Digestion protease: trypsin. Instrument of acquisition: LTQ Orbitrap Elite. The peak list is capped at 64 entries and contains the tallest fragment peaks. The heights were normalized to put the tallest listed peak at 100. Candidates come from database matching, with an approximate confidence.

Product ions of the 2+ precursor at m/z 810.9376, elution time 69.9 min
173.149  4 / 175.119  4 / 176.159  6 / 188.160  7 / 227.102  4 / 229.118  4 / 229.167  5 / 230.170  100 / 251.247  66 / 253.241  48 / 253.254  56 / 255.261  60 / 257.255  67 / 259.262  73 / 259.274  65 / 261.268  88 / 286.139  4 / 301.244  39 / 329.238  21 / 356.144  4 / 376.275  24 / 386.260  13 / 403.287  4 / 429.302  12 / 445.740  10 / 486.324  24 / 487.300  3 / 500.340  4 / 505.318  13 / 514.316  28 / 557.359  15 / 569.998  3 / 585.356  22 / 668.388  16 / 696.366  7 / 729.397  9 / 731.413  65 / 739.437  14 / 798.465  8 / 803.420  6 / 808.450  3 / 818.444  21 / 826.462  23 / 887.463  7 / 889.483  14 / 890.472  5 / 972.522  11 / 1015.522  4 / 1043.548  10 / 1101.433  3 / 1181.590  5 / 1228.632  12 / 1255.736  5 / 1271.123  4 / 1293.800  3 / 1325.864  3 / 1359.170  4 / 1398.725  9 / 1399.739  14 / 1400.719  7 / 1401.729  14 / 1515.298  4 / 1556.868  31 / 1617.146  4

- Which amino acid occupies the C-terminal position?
  Lysine (K)

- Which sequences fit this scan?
  1. [+229.1629]-VGQAM[+15.9949]ASPEEK[+229.1629] - confident

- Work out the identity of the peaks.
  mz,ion
376.275,y1
505.318,y2
731.413,y4
818.444,y5
889.483,y6
329.238,b1
386.260,b2
514.316,b3
585.356,b4
803.420,b6
972.522,y7-CH4SO
1228.632,y10-CH4SO
668.388,b5-CH4SO
826.462,b7-CH4SO
301.244,a1
486.324,a3
557.359,a4
356.144,int. PEE
230.170,cleaved tag

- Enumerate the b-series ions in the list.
  b1, b2, b3, b4 and b6.

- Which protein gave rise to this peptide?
  Dolichyl-diphosphooligosaccharide--protein glycosyltransferase subunit STT3A (MGAL_10B015109, A0A8B6H044), residues 928 to 938.

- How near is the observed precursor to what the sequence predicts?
  +0.7 ppm, based on a calculated m/z of 810.9370.

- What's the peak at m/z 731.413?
  What appears at m/z 731.413 is y4, namely the last 4 residues (PEEK), charge 1+.